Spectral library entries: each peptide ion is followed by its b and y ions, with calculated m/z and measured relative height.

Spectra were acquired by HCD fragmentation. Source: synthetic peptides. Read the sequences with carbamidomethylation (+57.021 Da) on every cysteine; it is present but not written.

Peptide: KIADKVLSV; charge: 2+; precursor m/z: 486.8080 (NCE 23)
118.0863	7	y1
205.1183	51	y2
242.1863	22	b2
313.2234	6	b3
318.2024	8	y3
384.7525	19	b7++
417.2708	2	y4
422.7606	1	y8++
428.2686	35	b8++
545.3657	9	y5
556.3453	6	b5
655.4138	15	b6
660.3926	9	y6
731.4298	100	y7
768.4978	36	b7
844.5139	60	y8
855.5298	5	b8

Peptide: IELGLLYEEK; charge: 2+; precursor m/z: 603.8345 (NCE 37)
147.1128	9	y1
243.1339	100	b2
276.1554	25	y2
356.2180	3	b3
405.1980	23	y3
413.2395	13	b4
526.3235	4	b5
568.2613	55	y4
681.3454	32	y5
794.4294	10	y6
851.4509	44	y7
964.5350	43	y8
1093.5775	11	y9

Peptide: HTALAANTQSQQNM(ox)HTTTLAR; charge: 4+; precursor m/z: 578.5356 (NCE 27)
175.1190	2	y1
239.1139	7	b2
246.1561	2	y2
247.6397	2	b5++
283.1583	6	b6++
310.1510	3	b3
340.1797	3	b7++
359.2401	2	y3
390.7036	19	b8++
423.2350	7	b4
439.5507	2	y11+++
460.2878	3	y4
468.5614	4	y12+++
473.7424	2	y8++
494.2722	32	b5
498.2489	1	b10++
511.2476	2	y13+++
530.7639	10	y9++
544.9301	6	y14+++
561.3355	3	y5
565.3093	31	b6
582.9445	2	y15+++
594.7932	8	y10++
658.8224	13	y11++
662.3832	5	y6
679.3522	28	b7
702.3384	100	y12++
725.3588	1	y20+++
766.3677	20	y13++
780.3999	6	b8
799.4421	3	y7
816.8915	16	y14++
873.9130	3	y15++
1060.5204	2	y9

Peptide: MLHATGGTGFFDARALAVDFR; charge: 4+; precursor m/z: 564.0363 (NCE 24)
245.1318	1	b2
268.6450	2	y4++
322.1874	37	y2
382.1907	3	b3
385.1867	2	b8++
413.6974	4	b9++
427.5630	11	y11+++
437.2143	8	y3
453.2278	3	b4
476.5858	6	y12+++
487.2317	2	b10++
509.7932	33	y9++
529.2756	1	y14+++
536.2827	8	y4
554.2755	3	b5
567.3067	48	y10++
607.3198	8	y5
611.2970	3	b6
640.8409	100	y11++
668.3185	8	b7
670.3378	1	y19+++
714.3751	27	y12++
742.8859	31	y13++
767.3670	3	b15++
769.3661	7	b8
793.4097	1	y14++
823.9090	2	b16++
826.3876	20	b9
850.4312	3	y16++
859.4276	3	b17++
973.4560	8	b10

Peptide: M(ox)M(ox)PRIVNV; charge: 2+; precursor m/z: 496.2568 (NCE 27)
118.0863	15	y1
232.1292	36	y2
295.0781	35	b2
331.1617	7	b5++
331.1976	4	y3
380.6959	17	b6++
437.7173	51	b7++
661.3160	13	b5
697.4355	100	y6
760.3844	55	b6
844.4709	6	y7
874.4274	35	b7

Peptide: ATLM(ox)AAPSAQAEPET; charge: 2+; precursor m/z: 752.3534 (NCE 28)
249.1081	4	y2
346.1609	100	y3
433.2115	4	b4
475.2035	3	y4
504.2487	7	b5
575.2858	15	b6
674.2991	1	y6
759.3705	2	b8
830.4077	3	b9
929.4211	10	y9
958.4662	3	b10
1000.4582	1	y10
1029.5034	2	b11
1158.5459	9	b12

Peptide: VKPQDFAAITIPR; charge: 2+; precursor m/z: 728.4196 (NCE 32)
175.1190	10	y1
228.1707	9	b2
272.1717	14	y2
385.2558	5	y3
486.3035	16	y4
566.3115	2	y10++
599.3875	15	y5
614.8379	100	y11++
670.4246	25	y6
678.8853	20	y12++
715.3774	2	b6
741.4617	25	y7
888.5302	27	y8
1003.5571	52	y9
1131.6157	16	y10
1228.6685	63	y11